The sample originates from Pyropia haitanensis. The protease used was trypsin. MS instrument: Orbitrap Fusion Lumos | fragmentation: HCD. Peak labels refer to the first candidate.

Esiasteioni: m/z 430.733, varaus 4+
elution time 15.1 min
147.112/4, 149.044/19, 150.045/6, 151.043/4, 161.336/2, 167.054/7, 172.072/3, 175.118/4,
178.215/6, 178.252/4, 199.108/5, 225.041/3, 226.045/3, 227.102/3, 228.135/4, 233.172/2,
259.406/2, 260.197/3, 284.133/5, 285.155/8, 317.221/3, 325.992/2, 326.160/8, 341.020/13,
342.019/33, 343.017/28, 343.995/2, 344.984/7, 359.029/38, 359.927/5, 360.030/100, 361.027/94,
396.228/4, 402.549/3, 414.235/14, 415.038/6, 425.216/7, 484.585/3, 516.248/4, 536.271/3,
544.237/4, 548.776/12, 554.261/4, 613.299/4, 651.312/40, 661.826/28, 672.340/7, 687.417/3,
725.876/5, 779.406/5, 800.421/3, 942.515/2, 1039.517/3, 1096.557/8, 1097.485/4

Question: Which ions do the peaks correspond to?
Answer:
y(1): 175.118
y(5)²⁺: 326.160
y(3): 425.216
y(14)³⁺: 536.271
y(9)²⁺: 548.776
y(4): 554.261
y(10)²⁺: 613.299
y(5): 651.312
y(11)²⁺: 661.826
int. PEGPYK: 672.340
y(12)²⁺: 725.876
y(6): 779.406
y(8): 1039.517
y(9): 1096.557

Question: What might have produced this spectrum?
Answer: {"IGVKPEGPYKPESYR": "firm, 99%"}

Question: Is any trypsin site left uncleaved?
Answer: None present.